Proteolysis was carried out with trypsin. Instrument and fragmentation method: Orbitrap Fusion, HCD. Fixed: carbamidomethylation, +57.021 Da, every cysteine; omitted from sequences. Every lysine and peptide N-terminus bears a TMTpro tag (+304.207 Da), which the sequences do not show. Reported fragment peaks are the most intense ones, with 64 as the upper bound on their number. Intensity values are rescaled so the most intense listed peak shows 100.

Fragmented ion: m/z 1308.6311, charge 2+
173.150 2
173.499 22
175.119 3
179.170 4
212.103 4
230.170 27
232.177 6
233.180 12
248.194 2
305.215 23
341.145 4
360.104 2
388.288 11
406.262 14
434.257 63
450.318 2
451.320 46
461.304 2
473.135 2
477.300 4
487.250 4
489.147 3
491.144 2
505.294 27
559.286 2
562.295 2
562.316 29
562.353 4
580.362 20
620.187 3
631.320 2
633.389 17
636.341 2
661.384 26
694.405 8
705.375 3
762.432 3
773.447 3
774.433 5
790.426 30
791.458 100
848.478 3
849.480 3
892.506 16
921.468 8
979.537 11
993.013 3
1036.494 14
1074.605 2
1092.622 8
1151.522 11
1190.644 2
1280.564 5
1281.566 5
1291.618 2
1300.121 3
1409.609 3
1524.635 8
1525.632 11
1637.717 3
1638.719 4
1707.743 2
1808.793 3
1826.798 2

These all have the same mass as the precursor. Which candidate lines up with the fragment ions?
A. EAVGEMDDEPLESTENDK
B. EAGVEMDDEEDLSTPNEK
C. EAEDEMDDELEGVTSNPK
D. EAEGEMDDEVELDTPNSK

EAGVEMDDEEDLSTPNEK, labeled B.

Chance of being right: 99%
Assigned peaks: {"internal PN": 212.103, "tag ion": 305.215, "internal PNE": 341.145, "internal DDE": 360.104, "a1": 406.262, "b1": 434.257, "y1": 451.320, "a2": 477.300, "internal DDEE": 489.147, "internal EMDD": 491.144, "b2": 505.294, "b3": 562.316, "y2-H2O": 562.353, "y2": 580.362, "a4": 633.389, "b4": 661.384, "y3": 694.405, "a5": 762.432, "y4-H2O": 773.447, "y4-NH3": 774.433, "b5": 790.426, "y4": 791.458, "y5": 892.506, "b6": 921.468, "y6": 979.537, "b7": 1036.494, "y7-H2O": 1074.605, "y7": 1092.622, "b8": 1151.522, "b9": 1280.564, "b9 13C": 1281.566, "precursor-NH3++": 1300.121, "b10": 1409.609, "b11": 1524.635, "b11 13C": 1525.632, "b12": 1637.717, "b12 13C": 1638.719}